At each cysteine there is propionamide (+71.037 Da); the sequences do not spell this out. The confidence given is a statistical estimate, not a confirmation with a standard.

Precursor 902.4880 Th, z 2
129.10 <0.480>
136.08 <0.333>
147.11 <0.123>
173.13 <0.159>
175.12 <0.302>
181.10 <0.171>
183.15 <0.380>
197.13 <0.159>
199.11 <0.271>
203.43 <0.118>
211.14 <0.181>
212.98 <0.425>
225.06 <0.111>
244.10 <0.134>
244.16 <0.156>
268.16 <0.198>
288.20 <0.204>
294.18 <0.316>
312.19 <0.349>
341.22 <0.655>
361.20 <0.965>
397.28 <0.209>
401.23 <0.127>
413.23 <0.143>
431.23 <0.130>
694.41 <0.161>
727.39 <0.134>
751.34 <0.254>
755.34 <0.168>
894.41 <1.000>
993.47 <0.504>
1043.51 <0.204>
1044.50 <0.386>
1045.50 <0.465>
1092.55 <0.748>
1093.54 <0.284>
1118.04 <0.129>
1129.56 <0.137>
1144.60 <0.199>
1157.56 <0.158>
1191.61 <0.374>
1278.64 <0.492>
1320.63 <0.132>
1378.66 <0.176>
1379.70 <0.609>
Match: LPTITSVVVPTGYDWR [0.99]
Mods: none
Precursor error: +2.6 ppm
Intensity explained: 50%
Bonds covered: 9 of 15
Protein match: Alanine--glyoxylate aminotransferase (AGXT, A7MBF1)
Residues: 340-355
Ion assignments:
ion	m/z
imm(Y)	136.08
y1+	175.12
int. PT-H2O	181.10
a2+	183.15
int. VP	197.13
int. PT	199.11
b2+	211.14
b3-H2O+	294.18
b3+	312.19
y2+	361.20
int. PTIT	413.23
b7-H2O+	694.41
y7+	894.41
y8+	993.47
y10+	1191.61
y11+	1278.64
y12+	1379.70

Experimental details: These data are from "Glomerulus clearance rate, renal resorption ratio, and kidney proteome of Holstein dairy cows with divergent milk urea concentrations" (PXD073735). The sample was obtained from Bos taurus. Experimental condition: strain: German Holstein; material: kidney cortex and medulla; medium: total mixed ration, 15% crude protein. The protein sample was treated with trypsin for digestion. For these measurements the instrument was Q Exactive HF.